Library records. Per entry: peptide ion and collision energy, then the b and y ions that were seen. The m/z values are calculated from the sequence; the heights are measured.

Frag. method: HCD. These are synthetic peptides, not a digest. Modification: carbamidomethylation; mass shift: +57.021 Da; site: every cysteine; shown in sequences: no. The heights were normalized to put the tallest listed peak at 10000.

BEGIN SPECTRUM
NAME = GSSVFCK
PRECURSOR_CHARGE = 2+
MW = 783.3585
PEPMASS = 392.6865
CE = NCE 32
Peak m/z,Int.,label
145.061,1741,b2
147.113,2261,y1
307.143,5996,y2
454.212,10000,y3
553.280,2124,y4
640.312,2346,y5
END SPECTRUM

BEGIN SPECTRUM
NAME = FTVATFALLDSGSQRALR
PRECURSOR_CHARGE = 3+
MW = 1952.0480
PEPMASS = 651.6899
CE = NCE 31
Peak m/z,Int.,label
175.119,3469,y1
249.123,3972,b2
288.203,333,y2
348.192,430,b3
359.240,372,y3
437.746,4761,y8^2
495.260,946,y9^2
520.277,272,b5
551.802,1317,y10^2
608.344,2366,y11^2
643.862,4702,y12^2
717.397,5029,y13^2
767.920,6523,y14^2
803.439,10000,y15^2
833.433,308,b16^2
852.973,6274,y16^2
874.485,1266,y8
903.497,1479,y17^2
989.512,644,y9
1102.596,410,y10
END SPECTRUM

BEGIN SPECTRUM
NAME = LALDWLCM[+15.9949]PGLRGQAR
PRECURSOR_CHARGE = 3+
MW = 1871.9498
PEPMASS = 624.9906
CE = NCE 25
Peak m/z,Int.,label
185.128,4624,b2
298.213,1185,b3
413.239,1819,b4
427.751,1113,y8^2
501.269,686,y9^2
581.284,8076,y10^2
599.319,1552,b5
637.826,7944,y11^2
712.403,595,b6
730.866,7856,y12^2
788.380,10000,y13^2
844.922,7642,y14^2
872.433,299,b7
880.440,2491,y15^2
END SPECTRUM

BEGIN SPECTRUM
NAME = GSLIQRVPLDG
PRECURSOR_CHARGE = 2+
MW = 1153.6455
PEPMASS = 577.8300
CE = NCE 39
Peak m/z,Int.,label
145.061,1107,b2
191.066,3262,y2
258.145,3406,b3
304.150,1185,y3
328.198,488,b6^2
371.229,1199,b4
377.732,104,b7^2
401.203,5581,y4
426.259,609,b8^2
499.287,258,b5
500.271,665,y5
655.389,10000,b6
656.373,5015,y6
754.457,2438,b7
784.431,8975,y7
851.510,256,b8
897.515,5527,y8
964.594,762,b9
1010.599,734,y9
END SPECTRUM

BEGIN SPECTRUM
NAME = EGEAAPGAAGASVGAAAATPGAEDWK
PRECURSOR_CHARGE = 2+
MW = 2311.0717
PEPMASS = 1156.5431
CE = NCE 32
Peak m/z,Int.,label
147.113,268,y1
187.071,429,b2
316.114,737,b3
333.192,1729,y2
387.151,656,b4
448.219,748,y3
458.188,847,b5
555.241,147,b6
577.262,656,y4
612.262,526,b7
648.299,384,y5
683.299,853,b8
705.320,571,y6
754.337,581,b9
802.373,10000,y7
811.358,355,b10
882.395,500,b11
903.421,2642,y8
927.953,3074,y21^2
963.471,228,y22^2
969.427,208,b12
974.458,1357,y9
1045.495,1594,y10
1068.496,157,b13
1116.532,1331,y11
1125.517,102,b14
1187.569,608,y12
1196.554,137,b15
1244.591,2737,y13
1267.591,122,b16
1338.628,63,b17
1343.659,790,y14
1409.666,83,b18
1430.691,991,y15
1501.728,349,y16
1510.713,79,b19
1558.750,988,y17
1629.787,623,y18
1700.824,104,y19
1757.845,169,y20
1854.898,1348,y21
1925.935,49,y22
END SPECTRUM

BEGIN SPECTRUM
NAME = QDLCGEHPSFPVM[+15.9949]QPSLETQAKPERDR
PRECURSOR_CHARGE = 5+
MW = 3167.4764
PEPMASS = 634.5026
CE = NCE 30
Peak m/z,Int.,label
175.119,1231,y1
244.093,358,b2
290.146,53,y2
357.177,382,b3
436.241,46,y7^2
446.247,58,y3
448.241,42,y11^3
500.270,68,y8^2
509.602,1664,y13^3
512.711,49,b9^2
550.794,831,y9^2
586.245,1597,b10^2
601.300,90,y15^3
615.315,1298,y10^2
634.323,1000,y16^3
666.674,156,y17^3
671.857,1355,y11^2
684.306,1152,b12^2
715.373,1874,y12^2
757.824,267,b13^2
763.900,10000,y13^2
827.929,1128,y14^2
901.447,553,y15^2
1171.484,302,b10
END SPECTRUM

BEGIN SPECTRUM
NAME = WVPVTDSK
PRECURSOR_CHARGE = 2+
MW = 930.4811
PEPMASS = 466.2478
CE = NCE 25
Peak m/z,Int.,label
147.113,87,y1
234.145,544,y2
286.155,1870,b2
323.674,2734,y6^2
349.172,90,y3
450.219,423,y4
549.288,182,y5
646.341,10000,y6
745.409,212,y7
785.383,28,b7
END SPECTRUM

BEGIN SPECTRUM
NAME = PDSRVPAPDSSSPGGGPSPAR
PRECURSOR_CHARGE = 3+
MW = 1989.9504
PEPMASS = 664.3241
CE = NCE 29
Peak m/z,Int.,label
175.119,302,y1
213.087,983,b2
264.150,289,y5^2
300.119,510,b3
343.209,504,y3
362.193,619,b7^2
398.209,10000,y9^2
410.719,243,b8^2
441.725,1705,y10^2
468.233,1542,b9^2
511.749,1381,b10^2
527.294,1179,y5
555.265,1379,b11^2
584.315,620,y6
598.781,1376,b12^2
634.797,1130,y14^2
641.337,1288,y7
647.307,740,b13^2
675.818,191,b14^2
698.358,2502,y8
704.329,541,b15^2
718.842,346,y16^2
723.378,2490,b7
732.839,283,b16^2
795.411,9077,y9
882.443,1151,y10
889.943,450,y19^2
935.458,795,b9
947.456,323,y20^2
969.475,505,y11
1022.490,673,b10
1056.507,482,y12
1109.522,418,b11
1171.534,291,y13
1196.554,1956,b12
END SPECTRUM

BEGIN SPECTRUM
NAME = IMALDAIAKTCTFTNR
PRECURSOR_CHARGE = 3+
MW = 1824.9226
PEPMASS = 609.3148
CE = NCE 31
Peak m/z,Int.,label
175.119,1349,y1
245.132,4250,b2
316.169,2297,b3
390.210,560,y3
514.253,1208,y8^2
549.772,2297,y9^2
606.314,1711,y10^2
615.317,344,b6
641.832,2629,y11^2
699.346,3931,y12^2
755.888,2581,y13^2
791.406,10000,y14^2
798.356,1924,y6
856.927,3591,y15^2
899.404,4873,y7
1027.499,2864,y8
1098.536,4873,y9
1211.620,700,y10
END SPECTRUM